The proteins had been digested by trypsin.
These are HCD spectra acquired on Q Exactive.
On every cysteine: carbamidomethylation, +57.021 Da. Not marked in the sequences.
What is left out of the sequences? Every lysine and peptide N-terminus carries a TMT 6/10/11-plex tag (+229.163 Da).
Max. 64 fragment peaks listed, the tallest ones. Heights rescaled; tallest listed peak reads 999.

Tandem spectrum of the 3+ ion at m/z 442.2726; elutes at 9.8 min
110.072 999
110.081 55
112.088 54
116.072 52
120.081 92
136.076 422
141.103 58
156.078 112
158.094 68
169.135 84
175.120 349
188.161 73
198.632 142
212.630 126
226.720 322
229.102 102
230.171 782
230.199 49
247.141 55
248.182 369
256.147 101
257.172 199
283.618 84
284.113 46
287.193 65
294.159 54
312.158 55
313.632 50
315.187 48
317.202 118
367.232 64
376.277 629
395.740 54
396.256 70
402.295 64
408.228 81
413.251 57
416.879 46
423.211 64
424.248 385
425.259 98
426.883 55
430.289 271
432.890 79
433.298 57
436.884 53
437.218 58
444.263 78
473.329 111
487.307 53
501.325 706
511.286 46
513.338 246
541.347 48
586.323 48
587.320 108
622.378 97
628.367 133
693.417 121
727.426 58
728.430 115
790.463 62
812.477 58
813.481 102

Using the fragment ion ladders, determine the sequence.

With a charge of 3+, the precursor at m/z 442.2726 amounts to 1323.796 Da as a neutral molecule.

Take water plus a proton (19.018) as the start and read the y series from the C-terminus:
y1 376.277: +357.259 = K(+229.16)
y2 513.338: +137.061 = H
y3 628.367: +115.029 = D
y4 727.426: +99.059 = V
MH+ exceeds the last y ion by 597.38, corresponding to an unassigned stretch

b series, reading in from the N-terminus, initial value a proton (1.007):
b1 317.202: +316.195 = S with the terminal +229.16
b2 430.289: +113.087 = L/I
b3 501.325: +71.036 = A
b ion 812.477: +311.152 = an unassigned stretch
Mass difference, last b ion to MH+ minus H2O: 494.32 = tentatively H + K(+229.16), order unknown

Joining the ladders at b 501.325 and y 727.426: 97.06 = P

The match is SIAPVDHK (calculated mass 1323.792 Da). Note that the steps do not separate L from I.

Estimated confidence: 90%
Ion assignments:
110.072,immonium H
230.171,tag ion
501.325,b3
376.277,y1
430.289,b2
513.338,y2
257.172,y2++
628.367,y3
317.202,b1
473.329,a3
402.295,a2
812.477,b6
727.426,y4
312.158,int. PVD